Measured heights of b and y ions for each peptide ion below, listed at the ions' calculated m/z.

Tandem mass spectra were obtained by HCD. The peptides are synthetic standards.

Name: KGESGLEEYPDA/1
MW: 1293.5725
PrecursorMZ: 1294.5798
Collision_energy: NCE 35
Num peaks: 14
186.124 5 b2
205.082 2 y2
302.135 41 y3
315.166 20 b3
402.198 13 b4
459.220 16 b5
465.198 19 y4
572.304 57 b6
701.346 62 b7
830.389 83 b8
993.452 100 b9
1090.505 4 b10
1166.485 1 y11
1205.532 12 b11

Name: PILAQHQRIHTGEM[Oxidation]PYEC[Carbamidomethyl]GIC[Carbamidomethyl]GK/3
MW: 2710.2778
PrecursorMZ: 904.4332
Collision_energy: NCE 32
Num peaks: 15
147.113 19 y1
204.134 49 y2
211.144 61 b2
324.228 43 b3
364.165 100 y3
472.775 20 b8++
477.249 20 y4
534.270 16 y5
597.846 24 b10++
648.370 26 b11++
694.301 34 y6
741.402 29 b13++
814.920 25 b14++
1057.626 17 b9
1083.460 50 y9

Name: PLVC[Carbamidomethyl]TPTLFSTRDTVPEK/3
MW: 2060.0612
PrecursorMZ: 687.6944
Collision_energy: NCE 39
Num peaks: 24
147.113 36 y1
211.144 100 b2
276.155 17 y2
310.213 16 b3
373.208 76 y3
470.243 4 b4
472.277 2 y4
571.291 5 b5
573.324 2 y5
646.846 2 y11++
688.351 4 y6
697.370 3 y12++
745.896 8 y13++
795.403 3 b14++
796.420 2 y14++
844.937 5 b15++
876.435 2 y15++
945.500 4 y8
1032.532 13 y9
1179.600 18 y10
1292.684 6 y11
1393.732 6 y12
1490.785 21 y13
1591.833 3 y14

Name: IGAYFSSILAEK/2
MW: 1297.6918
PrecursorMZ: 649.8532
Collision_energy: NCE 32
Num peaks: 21
147.113 7 y1
171.113 78 b2
242.150 63 b3
276.155 10 y2
347.193 25 y3
405.213 6 b4
447.750 2 y8++
460.277 27 y4
529.282 2 y9++
552.282 2 b5
564.800 1 y10++
573.361 9 y5
639.314 1 b6
660.393 21 y6
726.346 2 b7
747.425 78 y7
839.430 2 b8
894.493 100 y8
1057.556 44 y9
1128.594 20 y10
1185.615 57 y11

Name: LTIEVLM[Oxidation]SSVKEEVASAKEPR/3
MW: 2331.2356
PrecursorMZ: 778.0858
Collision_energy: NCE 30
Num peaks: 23
175.119 29 y1
215.139 88 b2
272.172 85 y2
344.193 19 y6++
379.711 16 y7++
401.214 9 y3
457.266 34 b4
529.309 13 y4
556.334 14 b5
600.346 20 y5
622.336 14 y11++
687.378 41 y6
715.386 17 y13++
758.416 38 y7
758.902 35 y14++
832.420 60 y15++
857.484 41 y8
888.962 90 y16++
938.496 58 y17++
986.527 19 y9
1003.017 100 y18++
1059.559 68 y19++
1110.083 15 y20++

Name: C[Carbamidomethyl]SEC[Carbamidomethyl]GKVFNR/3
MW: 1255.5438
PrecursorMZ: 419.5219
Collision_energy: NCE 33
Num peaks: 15
175.119 24 y1
248.070 5 b2
268.153 1 y4++
289.162 20 y2
332.200 7 y5++
360.711 15 y6++
377.113 8 b3
436.230 100 y3
440.727 72 y7++
505.248 14 y8++
535.299 88 y4
548.764 39 y9++
663.394 12 y5
720.415 36 y6
880.446 18 y7

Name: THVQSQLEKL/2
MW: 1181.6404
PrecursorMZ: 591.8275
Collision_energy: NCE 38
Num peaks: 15
132.102 6 y1
239.114 100 b2
260.197 29 y2
338.182 40 b3
389.239 6 y3
466.241 16 b4
502.324 6 y4
553.273 8 b5
630.382 2 y5
681.331 18 b6
717.414 7 y6
794.416 11 b7
845.473 6 y7
923.458 7 b8
944.541 13 y8

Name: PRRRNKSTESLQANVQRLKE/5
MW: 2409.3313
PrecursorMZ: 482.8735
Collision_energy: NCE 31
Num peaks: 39
148.060 26 y1
254.161 1 b2
270.172 1 b6+++
276.155 11 y2
283.685 1 b4++
332.865 4 b8+++
337.203 4 y5++
375.879 37 b9+++
386.737 9 y6++
389.239 3 y3
400.235 2 y10+++
404.890 54 b10+++
429.246 1 y11+++
442.585 100 b11+++
443.759 11 y7++
448.270 26 b7++
472.260 4 y12+++
479.277 77 y8++
485.271 71 b12+++
498.794 1 b8++
508.950 26 b13+++
543.307 44 y9++
545.341 10 y4
546.964 16 b14+++
563.315 12 b9++
599.849 8 y10++
606.831 15 b10++
643.365 8 y11++
663.373 28 b11++
673.399 25 y5
674.707 2 b17+++
712.402 1 b18+++
727.403 9 b12++
762.921 4 b13++
772.468 11 y6
819.943 2 b14++
869.477 1 b15++
886.510 8 y7
957.548 5 y8

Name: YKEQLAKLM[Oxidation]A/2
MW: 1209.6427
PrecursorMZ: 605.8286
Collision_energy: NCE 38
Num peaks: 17
237.090 72 y2
292.166 100 b2
350.174 43 y3
421.208 66 b3
431.245 2 b7++
478.269 80 y4
487.787 5 b8++
524.297 34 y9++
549.307 62 y5
561.305 2 b9++
662.391 37 y6
733.388 11 b6
790.449 13 y7
861.483 7 b7
919.492 31 y8
974.567 4 b8
1047.587 3 y9

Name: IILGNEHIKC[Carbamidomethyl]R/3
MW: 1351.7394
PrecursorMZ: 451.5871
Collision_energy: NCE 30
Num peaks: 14
175.119 9 y1
227.175 13 b2
335.150 4 y2
357.197 6 y5++
421.719 1 y6++
463.245 12 y3
478.740 9 y7++
507.251 36 y8++
563.793 100 y9++
576.329 11 y4
620.335 16 y10++
713.388 12 y5
842.430 2 y6
1013.495 4 y8